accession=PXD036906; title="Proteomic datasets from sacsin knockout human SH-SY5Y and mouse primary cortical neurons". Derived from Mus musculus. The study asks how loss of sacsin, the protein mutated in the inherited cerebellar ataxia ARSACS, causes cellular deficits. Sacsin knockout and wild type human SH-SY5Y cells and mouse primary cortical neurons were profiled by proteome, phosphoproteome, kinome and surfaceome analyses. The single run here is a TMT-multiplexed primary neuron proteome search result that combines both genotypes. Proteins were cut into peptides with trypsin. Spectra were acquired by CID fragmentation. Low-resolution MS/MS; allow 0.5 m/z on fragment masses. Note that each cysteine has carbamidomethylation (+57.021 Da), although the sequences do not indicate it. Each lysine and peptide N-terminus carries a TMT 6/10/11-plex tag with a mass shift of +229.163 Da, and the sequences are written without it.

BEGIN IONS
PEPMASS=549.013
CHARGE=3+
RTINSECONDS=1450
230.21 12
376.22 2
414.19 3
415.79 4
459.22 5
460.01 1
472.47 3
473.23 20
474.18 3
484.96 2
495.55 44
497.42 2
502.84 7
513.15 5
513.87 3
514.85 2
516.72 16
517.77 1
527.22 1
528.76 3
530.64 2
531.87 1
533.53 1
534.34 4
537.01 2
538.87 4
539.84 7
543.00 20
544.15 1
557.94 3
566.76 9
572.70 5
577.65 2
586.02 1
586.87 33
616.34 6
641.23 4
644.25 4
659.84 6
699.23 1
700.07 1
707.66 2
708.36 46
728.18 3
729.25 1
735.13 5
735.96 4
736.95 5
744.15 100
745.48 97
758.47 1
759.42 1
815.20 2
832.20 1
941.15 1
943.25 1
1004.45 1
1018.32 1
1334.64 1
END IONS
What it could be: {"PSVQSSKPK": "99%"}
Elemental formula: C65[13C]12H132N15[15N]3O20 | Monoisotopic mass: 1644.0179 Da | Share of listed intensity explained: 25% | Bond coverage: 8 of 8 | Precursor neutral mass: 1644.017 Da | Residues the ladder does not order: none
Peak annotations: y1 376.22, b2 414.19, y3(2+) 415.79, y4(2+) 459.22, y2 473.23, y2 iso1 474.18, y5(2+) 502.84, b3 513.15, parent-18(3+) 543.00, y6-18(2+) 557.94, y6(2+) 566.76, b7(2+) 586.87, y7(2+) 616.34, b4 641.23, y8(2+) 659.84, b5 728.18, b5 iso1 729.25